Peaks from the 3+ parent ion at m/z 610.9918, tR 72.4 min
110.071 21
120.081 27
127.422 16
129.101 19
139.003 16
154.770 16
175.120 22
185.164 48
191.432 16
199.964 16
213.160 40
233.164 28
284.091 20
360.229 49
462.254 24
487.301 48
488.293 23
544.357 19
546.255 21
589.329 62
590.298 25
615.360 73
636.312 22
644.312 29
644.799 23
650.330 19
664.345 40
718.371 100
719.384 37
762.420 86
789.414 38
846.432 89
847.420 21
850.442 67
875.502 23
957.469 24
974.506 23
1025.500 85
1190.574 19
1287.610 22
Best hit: IVFIAPTDQGAETEALR
Match probability: 99%
Modifications: none
Molecular formula: C81H131N21O27
Theoretical neutral mass: 1829.9523 Da
Precursor mass error: +0.7 ppm
Organism: Rattus norvegicus
Precursor neutral mass: 1829.954 Da
Stretches of unproven order: I1-V2, I4-A5, T7-D8, T13-L16
Fragment matches: imm(F) = 120.081; y1 = 175.120; a2 = 185.164; b2 = 213.160; b3 = 360.229; b5 = 544.357; y5 = 589.329; y12 2+ = 644.312; y6 = 718.371; y7 = 789.414; y8 = 846.432; y16-H2O 2+ = 850.442; y9-NH3 = 957.469; y9 = 974.506; y11 = 1190.574; y12 = 1287.610

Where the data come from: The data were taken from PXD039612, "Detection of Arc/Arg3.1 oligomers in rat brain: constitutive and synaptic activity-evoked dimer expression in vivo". This sample is of Rattus norvegicus origin. The protein sample was treated with trypsin for digestion. Fragmentation by HCD; spectra measured on Orbitrap Exploris 480.